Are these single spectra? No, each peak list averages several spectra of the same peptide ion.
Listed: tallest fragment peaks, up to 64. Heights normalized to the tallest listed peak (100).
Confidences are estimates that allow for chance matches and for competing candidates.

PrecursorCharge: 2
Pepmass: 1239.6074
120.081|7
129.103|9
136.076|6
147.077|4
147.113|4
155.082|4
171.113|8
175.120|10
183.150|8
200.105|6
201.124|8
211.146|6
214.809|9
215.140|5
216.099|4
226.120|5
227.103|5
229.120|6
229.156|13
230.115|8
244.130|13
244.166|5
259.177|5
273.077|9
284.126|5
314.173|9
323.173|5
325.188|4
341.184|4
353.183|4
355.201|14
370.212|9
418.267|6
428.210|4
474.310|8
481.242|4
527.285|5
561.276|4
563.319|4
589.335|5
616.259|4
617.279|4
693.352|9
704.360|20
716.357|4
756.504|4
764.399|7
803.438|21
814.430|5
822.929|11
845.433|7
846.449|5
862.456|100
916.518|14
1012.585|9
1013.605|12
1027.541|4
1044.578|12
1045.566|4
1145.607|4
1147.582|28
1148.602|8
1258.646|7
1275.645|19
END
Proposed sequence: SDLGGTM(ox)RLGAQQCQLVDDSLVR
Estimated confidence: probable
Share of listed intensity explained: 32%; Bond coverage: 10 of 22; Protein: CTP synthase (pyrG, P0A7E5)
Peak labels:
y1 +R	175.12
y4 +SLV	474.31
y5 +D	589.34
y6 +D	704.36
y7 +V	803.44
y8 +L	916.52
y9 +Q	1044.58
y10 +C	1147.58
y11 +Q	1275.65
y15^2+	822.93
y9-17	1027.54
y12-18^2+	693.35
int. GGT	216.10
int. LGAQ	370.21
y9 iso1	1045.57
y10 iso1	1148.60

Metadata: The analysed material came from Escherichia coli. Fragmentation | HCD.